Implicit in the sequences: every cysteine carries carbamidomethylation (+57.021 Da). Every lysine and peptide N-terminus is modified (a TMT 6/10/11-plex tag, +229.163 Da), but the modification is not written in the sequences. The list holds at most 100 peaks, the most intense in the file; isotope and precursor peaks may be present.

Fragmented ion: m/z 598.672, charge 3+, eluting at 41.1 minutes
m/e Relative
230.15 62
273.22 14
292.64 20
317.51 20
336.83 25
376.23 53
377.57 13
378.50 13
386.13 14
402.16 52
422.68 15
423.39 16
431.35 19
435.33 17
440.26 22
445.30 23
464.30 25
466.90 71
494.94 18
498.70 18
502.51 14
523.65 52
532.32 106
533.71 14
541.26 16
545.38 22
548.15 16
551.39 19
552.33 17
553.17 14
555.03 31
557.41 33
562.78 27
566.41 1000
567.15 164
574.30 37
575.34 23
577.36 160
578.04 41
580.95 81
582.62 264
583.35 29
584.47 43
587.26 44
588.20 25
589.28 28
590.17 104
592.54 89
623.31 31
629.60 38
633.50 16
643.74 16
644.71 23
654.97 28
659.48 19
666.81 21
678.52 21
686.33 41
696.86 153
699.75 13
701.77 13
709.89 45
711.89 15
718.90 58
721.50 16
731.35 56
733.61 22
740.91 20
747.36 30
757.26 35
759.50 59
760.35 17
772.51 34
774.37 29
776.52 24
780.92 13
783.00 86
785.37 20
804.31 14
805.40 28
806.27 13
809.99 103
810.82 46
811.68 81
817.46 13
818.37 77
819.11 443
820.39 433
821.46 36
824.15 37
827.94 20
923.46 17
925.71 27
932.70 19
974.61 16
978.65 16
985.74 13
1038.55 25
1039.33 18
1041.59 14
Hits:
1) GDAEEMAQKK - fairly confident
PTMs: only the fixed ones
Bond coverage: 4 of 9
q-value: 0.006
From protein: Band 4.1-like protein 2 (EPB41L2, O43491)
Residues: 127-136
Precursor neutral mass: 1792.994 Da
Fragment matches: 696.86 -> y8^2, 532.32 -> y5^2, 592.54 -> p-H2O^3, 731.35 -> b5, 376.23 -> y1, 402.16 -> b2, 709.89 -> b9^2, 445.30 -> a3, 733.61 -> y2

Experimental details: Taxonomy: Homo sapiens. The sample: fraction: 18. The protease used was trypsin. Which instrument and fragmentation? Orbitrap Fusion Lumos and CID. Fragment tolerance: 0.5 m/z.